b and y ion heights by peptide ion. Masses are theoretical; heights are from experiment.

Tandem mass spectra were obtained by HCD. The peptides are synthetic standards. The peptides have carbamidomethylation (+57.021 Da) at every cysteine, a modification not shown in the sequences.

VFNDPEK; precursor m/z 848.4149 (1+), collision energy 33
147.113|10.0 y1
247.144|11.0 b2
276.155|9.0 y2
361.187|4.0 b3
373.208|100.0 y3
476.214|10.0 b4
488.235|12.0 y4
573.267|1.0 b5
602.278|13.0 y5
702.309|2.0 b6
749.346|12.0 y6

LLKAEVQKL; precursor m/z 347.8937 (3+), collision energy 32
132.102|29.0 y1
227.175|5.3 b2
260.197|100.0 y2
388.255|25.0 y3
408.253|39.5 y7^2
426.307|13.2 b4
464.795|6.6 y8^2
487.324|21.1 y4
555.350|7.9 b5
616.366|19.7 y5
687.404|76.3 y6
815.499|25.0 y7

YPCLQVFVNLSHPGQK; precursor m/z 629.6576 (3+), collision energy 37
147.113|11.0 y1
261.123|5.0 b2
275.171|3.0 y2
283.656|3.0 y5^2
332.193|11.0 y3
421.154|11.0 b3
429.246|100.0 y4
440.735|2.0 y8^2
534.238|7.0 b4
566.305|10.0 y5
653.337|28.0 y6
662.297|25.0 b5
761.365|30.0 b6
766.421|13.0 y7
862.451|3.0 y15^2
880.464|35.0 y8
908.433|10.0 b7
979.532|12.0 y9
1007.502|3.0 b8
1126.600|9.0 y10
1225.669|3.0 y11